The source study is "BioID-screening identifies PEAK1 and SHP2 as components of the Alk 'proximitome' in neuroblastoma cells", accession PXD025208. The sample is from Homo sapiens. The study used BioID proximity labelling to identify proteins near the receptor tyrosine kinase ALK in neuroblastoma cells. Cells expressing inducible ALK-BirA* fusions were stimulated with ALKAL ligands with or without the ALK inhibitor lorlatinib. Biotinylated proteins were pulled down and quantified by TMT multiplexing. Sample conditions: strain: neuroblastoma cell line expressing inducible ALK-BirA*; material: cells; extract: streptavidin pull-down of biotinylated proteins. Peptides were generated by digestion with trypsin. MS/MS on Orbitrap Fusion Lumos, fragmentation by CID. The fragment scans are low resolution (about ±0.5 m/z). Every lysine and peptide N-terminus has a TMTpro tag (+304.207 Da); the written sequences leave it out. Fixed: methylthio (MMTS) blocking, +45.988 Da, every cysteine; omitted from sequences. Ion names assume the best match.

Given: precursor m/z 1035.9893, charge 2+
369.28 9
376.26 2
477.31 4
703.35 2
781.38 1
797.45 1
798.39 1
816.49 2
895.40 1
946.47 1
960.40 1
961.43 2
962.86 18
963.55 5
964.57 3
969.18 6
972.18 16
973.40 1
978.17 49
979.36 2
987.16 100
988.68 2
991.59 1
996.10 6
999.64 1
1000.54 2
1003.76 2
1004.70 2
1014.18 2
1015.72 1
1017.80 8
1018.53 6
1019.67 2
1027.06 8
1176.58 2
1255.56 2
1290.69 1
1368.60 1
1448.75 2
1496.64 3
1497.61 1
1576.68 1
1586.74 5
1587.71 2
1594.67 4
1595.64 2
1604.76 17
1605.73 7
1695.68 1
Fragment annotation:
m/z 369.28: y3
m/z 781.38: y7
m/z 1255.56: y12
m/z 1594.67: y15
m/z 376.26: b1
m/z 477.31: b2
m/z 703.35: b4
m/z 816.49: b5
m/z 1176.58: b9
m/z 1290.69: b10
m/z 1448.75: b12
m/z 797.45: y8-H3PO4
m/z 1496.64: y15-H3PO4
m/z 1576.68: y15-H2O
m/z 1604.76: b14-H3PO4
m/z 987.16: parent-H3PO4++
m/z 1027.06: parent-H2O++
m/z 1595.64: y15 M+1
m/z 1605.73: b14-H3PO4 M+1
Assignment: ATPELGSSENSASS(ph)PPR (85%) / ATPELGSSENSAS(ph)SPPR (10%)
Modifications: phosphorylation on S14; Chemical formula: C76[13C]7H137N22[15N]2O35P; From protein: Fanconi anemia group J protein (BRIP1, Q9BX63); Precursor neutral mass: 2069.964 Da; Order taken from the database: P3-E4, G6-E9, S11-A12, S13-S14, P15-R17